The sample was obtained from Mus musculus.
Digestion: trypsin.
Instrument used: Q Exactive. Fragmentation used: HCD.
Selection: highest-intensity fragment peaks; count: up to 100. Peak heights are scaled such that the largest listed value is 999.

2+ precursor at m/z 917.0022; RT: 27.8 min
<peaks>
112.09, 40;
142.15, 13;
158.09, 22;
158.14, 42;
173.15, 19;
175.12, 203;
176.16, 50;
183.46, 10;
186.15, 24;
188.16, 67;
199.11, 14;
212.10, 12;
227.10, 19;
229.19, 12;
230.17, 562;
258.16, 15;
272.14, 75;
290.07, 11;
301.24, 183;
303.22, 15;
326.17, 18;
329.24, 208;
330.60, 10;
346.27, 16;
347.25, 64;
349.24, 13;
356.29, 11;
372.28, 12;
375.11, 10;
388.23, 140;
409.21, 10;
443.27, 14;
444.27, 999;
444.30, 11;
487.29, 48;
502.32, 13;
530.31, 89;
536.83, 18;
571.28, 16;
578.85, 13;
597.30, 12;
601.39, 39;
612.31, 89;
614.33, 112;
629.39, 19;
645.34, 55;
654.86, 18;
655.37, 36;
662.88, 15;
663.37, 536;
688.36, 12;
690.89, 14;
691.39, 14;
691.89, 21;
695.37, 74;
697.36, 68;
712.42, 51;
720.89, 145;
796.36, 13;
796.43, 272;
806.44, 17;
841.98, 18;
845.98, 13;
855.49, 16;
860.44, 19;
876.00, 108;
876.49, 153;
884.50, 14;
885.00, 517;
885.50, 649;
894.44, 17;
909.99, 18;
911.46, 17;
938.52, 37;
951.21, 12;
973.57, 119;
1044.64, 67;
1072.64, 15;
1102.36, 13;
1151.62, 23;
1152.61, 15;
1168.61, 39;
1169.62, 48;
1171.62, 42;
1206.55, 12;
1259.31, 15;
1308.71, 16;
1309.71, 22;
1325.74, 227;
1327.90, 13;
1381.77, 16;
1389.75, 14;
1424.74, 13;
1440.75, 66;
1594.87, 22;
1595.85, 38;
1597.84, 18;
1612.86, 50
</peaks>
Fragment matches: 112.09 Imm-R-NH3, 158.09 y1-NH3, 175.12 y1, 230.17 tag ion, 272.14 y2-NH3, 301.24 a1, 326.17 int PEV, 329.24 b1, 388.23 y3, 444.27 b2, 530.31 int DGK[TMT6plex], 536.83 b6²⁺, 597.30 y5-NH3, 614.33 y5, 629.39 int GK[TMT6plex]DV, 645.34 int DGK[TMT6plex]D, 663.37 y10-CH4SO²⁺, 695.37 y10²⁺, 697.36 y6-CH4SO, 796.43 y7-CH4SO, 860.44 y7, 885.00 precursor-CH4SO²⁺, 885.50 precursor-CH4SO²⁺ 13C, 911.46 y8-CH4SO, 973.57 b5, 1072.64 b6, 1325.74 y10-CH4SO, 1381.77 b9-CH4SO, 1389.75 y10
Leading candidate: [TMT6plex]-VDGK[TMT6plex]DVM[Oxidation]PEVNR
ID confidence: confident
Molecular formula: C72[13C]8H135N19[15N]2O25S
Theoretical neutral mass: 1831.9868 Da
Share of listed intensity explained: 73%
Bonds covered: 7 of 11
Neutral mass: 1831.990 Da
Order not fixed by the main ion series: G3-D5, P8-E9, V10-N11